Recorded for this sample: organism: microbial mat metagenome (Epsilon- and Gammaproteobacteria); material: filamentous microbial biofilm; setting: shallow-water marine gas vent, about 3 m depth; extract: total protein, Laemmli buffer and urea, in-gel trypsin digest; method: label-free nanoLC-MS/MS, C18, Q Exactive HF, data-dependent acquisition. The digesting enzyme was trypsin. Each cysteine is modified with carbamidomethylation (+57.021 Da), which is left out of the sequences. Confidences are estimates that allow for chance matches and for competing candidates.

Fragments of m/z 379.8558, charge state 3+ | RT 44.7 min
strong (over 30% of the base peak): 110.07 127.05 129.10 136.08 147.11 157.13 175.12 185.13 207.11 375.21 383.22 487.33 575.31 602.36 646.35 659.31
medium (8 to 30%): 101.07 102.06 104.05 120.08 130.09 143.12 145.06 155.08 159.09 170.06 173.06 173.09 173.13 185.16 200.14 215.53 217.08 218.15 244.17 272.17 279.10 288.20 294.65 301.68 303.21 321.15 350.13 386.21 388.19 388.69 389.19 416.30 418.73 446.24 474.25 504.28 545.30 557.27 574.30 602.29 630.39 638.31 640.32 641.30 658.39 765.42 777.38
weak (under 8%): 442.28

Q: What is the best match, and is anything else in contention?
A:
- GDEAYDAIKR, probability 0.99

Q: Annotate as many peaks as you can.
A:
y1	175.12
y2	303.21
y3	416.30
y4	487.33
y4^2+	244.17
y5	602.36
y5^2+	301.68
y6	765.42
y6^2+	383.22
y7^2+	418.73
b2	173.06
y3-NH3^2+	200.14
y8-H2O^2+	474.25
a2	145.06
internal-AYD	350.13
imm E	102.06
imm Y	136.08

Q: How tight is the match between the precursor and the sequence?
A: The calculated m/z is 379.8560, so the error is -0.6 ppm.